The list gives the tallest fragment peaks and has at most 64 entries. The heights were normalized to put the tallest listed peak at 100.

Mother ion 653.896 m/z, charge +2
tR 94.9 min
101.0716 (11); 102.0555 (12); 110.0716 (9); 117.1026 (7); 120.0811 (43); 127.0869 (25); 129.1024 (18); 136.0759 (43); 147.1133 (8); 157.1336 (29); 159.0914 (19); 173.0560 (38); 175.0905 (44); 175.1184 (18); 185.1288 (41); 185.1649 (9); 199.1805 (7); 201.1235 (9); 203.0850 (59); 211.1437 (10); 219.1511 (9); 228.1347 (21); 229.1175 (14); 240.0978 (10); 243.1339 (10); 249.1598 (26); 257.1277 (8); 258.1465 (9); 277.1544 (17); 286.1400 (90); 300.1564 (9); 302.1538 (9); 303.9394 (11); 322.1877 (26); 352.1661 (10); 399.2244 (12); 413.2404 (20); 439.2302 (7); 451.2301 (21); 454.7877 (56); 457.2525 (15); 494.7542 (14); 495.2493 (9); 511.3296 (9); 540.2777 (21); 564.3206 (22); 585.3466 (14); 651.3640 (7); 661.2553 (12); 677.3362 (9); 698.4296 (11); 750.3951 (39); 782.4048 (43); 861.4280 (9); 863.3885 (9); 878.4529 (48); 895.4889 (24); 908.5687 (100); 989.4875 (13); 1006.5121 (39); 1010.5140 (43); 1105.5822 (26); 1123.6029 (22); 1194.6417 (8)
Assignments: y1 175.1184 | y4 457.2525 | y5 585.3466 | y6 698.4296 | y8 908.5687 | y8++ 454.7877 | y9++ 511.3296 | b1 173.0560 | b2 286.1400 | b3 399.2244 | a2 258.1465 | Q immonium 101.0716 | E immonium 102.0555
Ranking:
1. (+43.01)-ELLPLIKPQGR (probable, 85%)
Backbone bonds with an ion: 7 of 10
Taxon: Mus musculus
Measured neutral mass: 1305.777 Da

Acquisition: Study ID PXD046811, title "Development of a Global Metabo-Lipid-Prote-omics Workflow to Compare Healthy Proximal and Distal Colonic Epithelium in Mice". Organism: Mus musculus. Conditions of this sample: genotype: wild type; health: healthy. Protease for the digest: trypsin. The spectra come from Q Exactive HF-X, and fragmentation was by HCD.